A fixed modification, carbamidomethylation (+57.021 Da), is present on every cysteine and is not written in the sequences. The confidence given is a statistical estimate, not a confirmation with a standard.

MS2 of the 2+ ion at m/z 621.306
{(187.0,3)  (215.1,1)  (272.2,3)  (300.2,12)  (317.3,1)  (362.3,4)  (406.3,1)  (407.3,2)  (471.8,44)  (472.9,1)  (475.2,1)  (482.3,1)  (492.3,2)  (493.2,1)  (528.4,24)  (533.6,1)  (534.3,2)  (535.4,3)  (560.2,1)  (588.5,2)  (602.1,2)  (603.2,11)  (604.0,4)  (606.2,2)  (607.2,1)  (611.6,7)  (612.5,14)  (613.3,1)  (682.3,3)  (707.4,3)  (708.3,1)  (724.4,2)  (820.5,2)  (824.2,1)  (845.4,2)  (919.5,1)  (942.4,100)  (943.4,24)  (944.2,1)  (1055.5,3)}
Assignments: 187.0 [b2] | 272.2 [a3] | 300.2 [b3] | 471.8 [y8++] | 528.4 [y9++] | 535.4 [y5] | 612.5 [precursor-H2O++] | 682.3 [y6] | 707.4 [b6] | 708.3 [b6 isotope] | 845.4 [y7] | 942.4 [y8] | 943.4 [y8 isotope] | 1055.5 [y9]
ID: GEIPYFETSAK - 0.99
Modifications: none
Chemical formula: C57H84N12O19
Calculated mass: 1240.5976 Da
Backbone bonds with an ion: 5 of 10
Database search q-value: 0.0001
Source protein: Ras-related protein Rab-7a (CGI_10001648, K1PZ08)
Position in protein: 147-157
Protein's organism: Magallana gigas
Stretches of unproven order: G1-E2, E7-K11

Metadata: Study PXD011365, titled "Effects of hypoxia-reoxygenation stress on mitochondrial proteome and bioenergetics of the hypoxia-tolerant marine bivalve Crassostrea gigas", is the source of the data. Species: Magallana gigas. Sample conditions: material: gill mitochondria; extract: phosphoprotein-enriched mitochondrial proteins. Protein cleavage by trypsin. The data were collected using CID fragmentation. Fragment tolerance: 0.5 m/z.